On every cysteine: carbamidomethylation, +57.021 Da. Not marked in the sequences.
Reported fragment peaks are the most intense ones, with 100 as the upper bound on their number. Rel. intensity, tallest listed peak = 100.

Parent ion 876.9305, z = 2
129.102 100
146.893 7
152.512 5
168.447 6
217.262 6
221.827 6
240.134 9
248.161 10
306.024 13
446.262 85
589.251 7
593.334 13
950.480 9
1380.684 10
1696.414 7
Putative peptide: DEKTDTLEDLFPTTK (fairly high)
PTMs: none | Formula: C76H121N17O30 | Precursor error: -0.0 ppm | Bond coverage: 6 of 14 | Protein: X-ray repair cross-complementing protein 5 (XRCC5, P13010) | Location: 467-481 | Taxon: Homo sapiens | Residues the ladder does not order: D1-K3, T4-D5, T6-L7, E8-L10, P12-T13, T14-K15
Ion assignments: y(1)-H2O at 129.102, y(4) at 446.262, y(5) at 593.334, y(2) at 248.161, y(12) at 1380.684, y(8) at 950.480, b(5) at 589.251

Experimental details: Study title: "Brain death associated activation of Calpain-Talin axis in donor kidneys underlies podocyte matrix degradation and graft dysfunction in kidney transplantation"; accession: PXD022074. The sample derives from Homo sapiens. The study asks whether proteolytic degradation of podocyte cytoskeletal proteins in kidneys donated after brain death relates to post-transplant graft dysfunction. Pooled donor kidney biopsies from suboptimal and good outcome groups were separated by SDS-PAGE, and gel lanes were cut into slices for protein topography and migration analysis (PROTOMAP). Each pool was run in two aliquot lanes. Recorded for this sample: run type: fraction series; material: kidney cortex biopsy, pooled; fraction: gel slice 09. Proteolytic enzyme: trypsin. The measurements were made on Q Exactive HF.